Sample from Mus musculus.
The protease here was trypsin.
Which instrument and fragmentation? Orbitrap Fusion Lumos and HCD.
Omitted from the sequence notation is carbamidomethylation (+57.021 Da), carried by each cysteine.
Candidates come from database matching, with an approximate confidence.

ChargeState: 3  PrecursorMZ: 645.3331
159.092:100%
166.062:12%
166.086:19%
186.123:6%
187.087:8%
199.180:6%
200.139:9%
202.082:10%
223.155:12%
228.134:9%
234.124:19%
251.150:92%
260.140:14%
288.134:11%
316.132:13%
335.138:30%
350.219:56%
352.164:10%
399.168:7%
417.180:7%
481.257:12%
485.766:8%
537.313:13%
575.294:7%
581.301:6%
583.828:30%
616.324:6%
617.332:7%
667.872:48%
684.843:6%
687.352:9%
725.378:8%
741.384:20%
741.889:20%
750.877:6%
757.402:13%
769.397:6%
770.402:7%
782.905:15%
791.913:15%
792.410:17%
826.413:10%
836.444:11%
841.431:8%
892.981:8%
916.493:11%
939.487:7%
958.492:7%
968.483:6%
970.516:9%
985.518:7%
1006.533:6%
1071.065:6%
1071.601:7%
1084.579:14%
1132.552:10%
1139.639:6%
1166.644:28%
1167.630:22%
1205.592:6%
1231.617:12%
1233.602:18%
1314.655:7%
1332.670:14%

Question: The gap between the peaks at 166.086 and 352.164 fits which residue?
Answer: The gap is 186.078, which matches tryptophan (W), residue mass 186.079.

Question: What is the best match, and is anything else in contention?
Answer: LHVMYIGRPVPAM(ox)TWF
Estimated probability: 98%
Could also be: none

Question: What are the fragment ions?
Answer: 159.092 = immonium W | 166.086 = y1 | 223.155 = a2 | 251.150 = b2 | 260.140 = internal TW-28 | 288.134 = internal TW | 316.132 = internal PAM(ox) | 350.219 = b3 | 352.164 = y2 | 417.180 = internal PAM(ox)T | 481.257 = b4 | 485.766 = b8^2 | 583.828 = b10^2 | 667.872 = b12^2 | 741.384 = b13^2 | 741.889 = b13^2+i | 757.402 = b6 | 782.905 = b14-18^2 | 791.913 = b14^2 | 792.410 = b14^2+i | 970.516 = b8 | 1166.644 = b10

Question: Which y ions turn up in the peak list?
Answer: y1 and y2.